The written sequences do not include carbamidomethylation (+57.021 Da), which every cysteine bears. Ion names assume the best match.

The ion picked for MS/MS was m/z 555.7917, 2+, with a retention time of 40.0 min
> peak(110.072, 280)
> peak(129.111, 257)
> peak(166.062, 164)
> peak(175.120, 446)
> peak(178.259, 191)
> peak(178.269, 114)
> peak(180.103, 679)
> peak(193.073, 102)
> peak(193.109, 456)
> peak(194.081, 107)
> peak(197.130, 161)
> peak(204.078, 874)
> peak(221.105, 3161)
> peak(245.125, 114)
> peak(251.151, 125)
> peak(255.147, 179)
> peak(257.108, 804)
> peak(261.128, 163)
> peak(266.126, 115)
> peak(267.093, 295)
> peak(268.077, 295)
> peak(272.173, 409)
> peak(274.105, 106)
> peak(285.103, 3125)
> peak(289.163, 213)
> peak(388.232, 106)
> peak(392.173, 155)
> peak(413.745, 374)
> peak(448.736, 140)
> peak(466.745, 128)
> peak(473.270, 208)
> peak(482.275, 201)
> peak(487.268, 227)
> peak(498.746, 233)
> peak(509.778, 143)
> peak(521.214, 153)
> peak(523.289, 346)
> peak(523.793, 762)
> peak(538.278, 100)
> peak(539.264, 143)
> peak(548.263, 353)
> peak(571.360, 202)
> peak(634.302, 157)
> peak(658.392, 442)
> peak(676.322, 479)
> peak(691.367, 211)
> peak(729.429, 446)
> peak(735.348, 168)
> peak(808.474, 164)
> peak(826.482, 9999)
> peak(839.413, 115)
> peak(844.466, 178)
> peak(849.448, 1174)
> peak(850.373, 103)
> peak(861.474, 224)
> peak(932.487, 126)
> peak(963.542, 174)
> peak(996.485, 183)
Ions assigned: 175.120 is y1 +R, 272.173 is y2 +P, 571.360 is y5 +SLV, 658.392 is y6 +S, 729.429 is y7 +A, 826.482 is y8 +P, 413.745 is y8 2+, 963.542 is y9 +H, 482.275 is y9 2+, 285.103 is b2 +M[Oxidation]H, 839.413 is b8, 255.147 is y2-NH3, 808.474 is y8-H2O, 473.270 is y9-H2O 2+, 221.105 is b2-CH4SO, 267.093 is b2-H2O, 257.108 is a2, 523.793 is prec-CH4SO 2+, 197.130 is internal VP, 110.072 is H immonium
First choice: M[Oxidation]HPASSLVPR
Chance of being right: 0.99
Monoisotopic mass: 1109.5652 Da
Mass error: +3.3 ppm
Cleavages seen: 7 of 9
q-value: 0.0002
Protein match: Cytochrome P450 monooxygenase protein (RHE_PD00249, Q8KLD6)
Protein positions: 317-326
Taxon: Rhizobium etli

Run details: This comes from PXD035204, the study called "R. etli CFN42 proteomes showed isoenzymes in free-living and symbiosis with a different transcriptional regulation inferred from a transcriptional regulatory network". Species: Rhizobium etli CFN 42. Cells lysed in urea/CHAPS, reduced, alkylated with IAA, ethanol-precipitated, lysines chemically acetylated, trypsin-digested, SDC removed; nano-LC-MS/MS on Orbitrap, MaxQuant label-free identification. Sample conditions: strain: CFN42; material: bacteroids from root nodules; setting: symbiosis with Phaseolus vulgaris; time: 18 days post-inoculation. The proteins had been digested by trypsin. Instrument and fragmentation method: LTQ, HCD.